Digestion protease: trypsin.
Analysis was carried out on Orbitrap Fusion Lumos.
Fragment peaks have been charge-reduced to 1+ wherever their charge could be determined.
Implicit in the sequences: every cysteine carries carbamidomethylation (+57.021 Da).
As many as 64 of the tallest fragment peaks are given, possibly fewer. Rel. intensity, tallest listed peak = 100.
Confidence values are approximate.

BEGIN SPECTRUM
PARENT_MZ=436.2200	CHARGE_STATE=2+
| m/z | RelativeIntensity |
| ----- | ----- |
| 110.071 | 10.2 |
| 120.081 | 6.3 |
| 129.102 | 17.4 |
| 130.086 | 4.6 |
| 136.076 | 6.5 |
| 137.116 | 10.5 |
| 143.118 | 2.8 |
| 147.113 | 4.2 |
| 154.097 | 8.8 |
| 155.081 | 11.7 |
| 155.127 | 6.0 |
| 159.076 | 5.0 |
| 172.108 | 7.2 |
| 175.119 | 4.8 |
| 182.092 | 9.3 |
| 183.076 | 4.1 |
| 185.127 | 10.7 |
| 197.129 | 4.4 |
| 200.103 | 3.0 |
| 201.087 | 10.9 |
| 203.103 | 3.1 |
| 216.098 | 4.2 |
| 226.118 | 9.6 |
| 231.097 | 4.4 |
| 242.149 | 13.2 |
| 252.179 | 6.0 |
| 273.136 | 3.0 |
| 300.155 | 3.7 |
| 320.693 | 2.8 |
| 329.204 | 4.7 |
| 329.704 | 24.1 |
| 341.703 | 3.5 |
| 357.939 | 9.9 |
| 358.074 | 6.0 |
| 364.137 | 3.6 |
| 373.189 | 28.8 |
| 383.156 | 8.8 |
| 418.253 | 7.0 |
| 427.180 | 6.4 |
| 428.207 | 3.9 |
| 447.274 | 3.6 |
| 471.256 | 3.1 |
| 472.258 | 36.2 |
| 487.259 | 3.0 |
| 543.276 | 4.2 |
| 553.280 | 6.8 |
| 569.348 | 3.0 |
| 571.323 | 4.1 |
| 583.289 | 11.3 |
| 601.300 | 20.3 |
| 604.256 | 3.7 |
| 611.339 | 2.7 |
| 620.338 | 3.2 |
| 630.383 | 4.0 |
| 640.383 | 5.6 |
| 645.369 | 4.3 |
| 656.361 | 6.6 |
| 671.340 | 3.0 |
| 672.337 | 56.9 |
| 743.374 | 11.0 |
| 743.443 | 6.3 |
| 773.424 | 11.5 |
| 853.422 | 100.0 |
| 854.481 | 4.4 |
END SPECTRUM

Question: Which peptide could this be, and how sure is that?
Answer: {"QAAEVMGR[+10.0083]": "high, 99%"}

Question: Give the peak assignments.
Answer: 172.11 a(2), 182.09 b(2)-H2O, 183.08 b(2)-NH3, 185.13 y(1), 200.10 b(2), 242.15 y(2), 300.16 internal AEV, 373.19 y(3), 383.16 b(4)-NH3, 472.26 y(4), 583.29 y(5)-H2O, 601.30 y(5), 672.34 y(6), 743.37 y(7)

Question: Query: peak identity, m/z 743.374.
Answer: At m/z 743.374 the ion is y(7), which denotes the last 7 residues (AAEVMGR), charge 1+.

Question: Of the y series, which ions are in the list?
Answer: y1, y2, y3, y4, y5, y6 and y7.

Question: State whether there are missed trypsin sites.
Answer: There are none.